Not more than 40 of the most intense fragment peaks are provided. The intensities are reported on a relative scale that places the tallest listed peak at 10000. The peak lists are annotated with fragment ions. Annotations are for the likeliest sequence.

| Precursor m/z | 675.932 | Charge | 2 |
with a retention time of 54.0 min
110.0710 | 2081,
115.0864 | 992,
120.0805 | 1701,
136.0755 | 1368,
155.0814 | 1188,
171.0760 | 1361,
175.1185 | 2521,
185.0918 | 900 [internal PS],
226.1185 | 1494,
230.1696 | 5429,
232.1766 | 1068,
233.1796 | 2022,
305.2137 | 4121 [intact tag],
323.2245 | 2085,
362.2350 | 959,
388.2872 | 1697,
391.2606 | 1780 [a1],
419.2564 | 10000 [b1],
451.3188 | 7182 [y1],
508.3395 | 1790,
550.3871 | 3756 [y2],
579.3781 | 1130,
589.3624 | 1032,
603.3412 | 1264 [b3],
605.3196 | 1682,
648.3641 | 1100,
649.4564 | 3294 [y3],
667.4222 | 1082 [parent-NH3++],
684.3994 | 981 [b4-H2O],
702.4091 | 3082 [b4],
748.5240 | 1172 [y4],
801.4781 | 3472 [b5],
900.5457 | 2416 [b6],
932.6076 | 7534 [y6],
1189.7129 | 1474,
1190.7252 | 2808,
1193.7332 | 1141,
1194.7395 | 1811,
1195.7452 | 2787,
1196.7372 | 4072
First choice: [TMTpro]-NPSVVVK[TMTpro] (confidence 99%)
Calculated monoisotopic mass: 1349.8528 Da
Share of listed intensity explained: 53%
Bonds covered: 5 of 6
Organism: Homo sapiens
Measured neutral mass: 1349.849 Da

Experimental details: Source organism: Homo sapiens. Proteolysis was carried out with trypsin. Peptides were fragmented with HCD and the spectra were recorded on Orbitrap Exploris 480.